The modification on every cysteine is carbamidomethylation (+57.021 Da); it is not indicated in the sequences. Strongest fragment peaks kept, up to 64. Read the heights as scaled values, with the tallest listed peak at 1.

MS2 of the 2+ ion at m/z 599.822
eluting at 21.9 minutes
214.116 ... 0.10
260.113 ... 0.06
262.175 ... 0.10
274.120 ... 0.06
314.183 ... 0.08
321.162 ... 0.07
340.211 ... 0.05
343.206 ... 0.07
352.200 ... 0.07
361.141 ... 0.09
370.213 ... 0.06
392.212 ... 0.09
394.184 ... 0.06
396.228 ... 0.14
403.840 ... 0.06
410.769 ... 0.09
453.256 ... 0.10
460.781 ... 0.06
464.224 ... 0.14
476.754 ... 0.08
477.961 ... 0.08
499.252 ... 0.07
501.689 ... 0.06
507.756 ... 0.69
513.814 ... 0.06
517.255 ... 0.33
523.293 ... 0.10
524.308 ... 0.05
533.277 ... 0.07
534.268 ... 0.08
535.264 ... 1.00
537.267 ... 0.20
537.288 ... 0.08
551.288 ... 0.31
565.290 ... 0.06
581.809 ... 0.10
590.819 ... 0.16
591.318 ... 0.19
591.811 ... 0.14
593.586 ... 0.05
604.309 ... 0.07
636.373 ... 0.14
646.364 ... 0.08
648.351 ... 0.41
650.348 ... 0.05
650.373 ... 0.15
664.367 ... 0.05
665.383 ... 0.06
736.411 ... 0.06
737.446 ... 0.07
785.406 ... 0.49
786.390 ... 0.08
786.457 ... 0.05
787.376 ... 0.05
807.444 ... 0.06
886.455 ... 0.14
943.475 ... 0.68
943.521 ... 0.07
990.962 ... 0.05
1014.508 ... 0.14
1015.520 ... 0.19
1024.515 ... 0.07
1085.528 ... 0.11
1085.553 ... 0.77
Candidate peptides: {"LAAGTHLAAMSR": "99%"}
Formula: C50H87N17O15S
Monoisotopic mass: 1197.6288 Da
Matched intensity: 65%
Backbone bonds with an ion: 9 of 11
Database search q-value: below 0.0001
Species: Caulobacter vibrioides
Measured neutral mass: 1197.629 Da
Peptide ends: one end was not made by the enzyme
Order taken from the database: A9-S11
Fragment assignments: 274.12: int(AAM), 396.23: b_5-H2O, 464.22: y_4, 499.25: y_10-NH3(2+), 507.76: y_10(2+), 517.26: y_5-H2O, 523.29: a_6, 533.28: b_6-H2O, 534.27: y_11-H2O(2+), 535.26: y_5, 551.29: b_6, 590.82: p-H2O(2+), 591.32: p-NH3(2+), 646.36: b_7-H2O, 648.35: y_6, 664.37: b_7, 785.41: y_7, 886.46: y_8, 943.48: y_9, 1014.51: y_10, 1024.52: b_11, 1085.55: y_11

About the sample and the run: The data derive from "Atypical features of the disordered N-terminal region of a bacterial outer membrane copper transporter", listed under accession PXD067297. The origin of the sample is Caulobacter vibrioides NA1000. Experimental condition: strain: NA1000; medium: PYE. enzyme=trypsin. Instrument for these spectra: timsTOF Pro.